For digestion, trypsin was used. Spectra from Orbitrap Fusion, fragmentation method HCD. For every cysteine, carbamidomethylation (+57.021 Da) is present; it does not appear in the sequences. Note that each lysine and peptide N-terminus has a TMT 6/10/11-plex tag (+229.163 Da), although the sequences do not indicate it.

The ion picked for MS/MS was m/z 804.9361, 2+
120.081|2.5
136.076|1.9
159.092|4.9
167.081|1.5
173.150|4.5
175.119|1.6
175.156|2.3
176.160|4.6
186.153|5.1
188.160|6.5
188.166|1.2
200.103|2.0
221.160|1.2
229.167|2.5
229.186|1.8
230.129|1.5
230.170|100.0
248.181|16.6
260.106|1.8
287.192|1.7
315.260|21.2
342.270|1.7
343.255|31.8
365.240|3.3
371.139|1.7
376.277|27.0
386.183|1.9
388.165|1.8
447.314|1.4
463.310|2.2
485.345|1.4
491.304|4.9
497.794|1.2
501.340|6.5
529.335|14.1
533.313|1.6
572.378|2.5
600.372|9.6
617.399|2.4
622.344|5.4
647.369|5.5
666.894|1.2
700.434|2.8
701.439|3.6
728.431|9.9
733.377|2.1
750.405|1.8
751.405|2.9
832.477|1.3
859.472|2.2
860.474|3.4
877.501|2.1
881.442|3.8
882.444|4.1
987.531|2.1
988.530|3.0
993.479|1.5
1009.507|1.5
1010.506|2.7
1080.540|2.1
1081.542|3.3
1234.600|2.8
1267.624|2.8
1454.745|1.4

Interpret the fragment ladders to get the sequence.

The precursor, m/z 804.9361 with charge state 2+, has neutral mass 1607.858 Da.

y ladder as read from the C-terminus, with water plus a proton (19.018) as the base:
y1 376.277: +357.259 = K(+229.16)
y2 491.304: +115.027 = D
y3 622.344: +131.040 = M
y4 750.405: +128.061 = Q
y5 881.442: +131.037 = M
y6 1009.507: +128.065 = Q
y7 1080.540: +71.033 = A
Mass difference, last y ion to MH+: 528.32 = perhaps L/I + W, after taking off the terminal +229.16 (order unknown)

b series | from N-terminus | start H+ (1.007):
b1 343.255: +342.248 = L/I with the terminal +229.16
b2 529.335: +186.080 = W
b3 600.372: +71.037 = A
b4 728.431: +128.059 = Q
b5 859.472: +131.041 = M
b6 987.531: +128.059 = Q
Last b ion to MH+ minus water: 603.32 = residues left unassigned

The matched peptide is LWAQMQMDK, calculated mass 1607.857 Da. The mass differences alone cannot distinguish L from I.

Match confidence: confident
Labelled peaks: 159.09 (W immonium), 200.10 (internal AQ), 230.17 (tag ion), 260.11 (internal QM), 315.26 (a1), 343.26 (b1), 376.28 (y1), 386.18 (internal WAQ), 388.17 (internal QMQ), 491.30 (y2), 501.34 (a2), 529.34 (b2), 572.38 (a3), 600.37 (b3), 622.34 (y3), 700.43 (a4), 728.43 (b4), 733.38 (y4-NH3), 750.41 (y4), 859.47 (b5), 881.44 (y5), 882.44 (y5 13C), 987.53 (b6), 1009.51 (y6), 1080.54 (y7)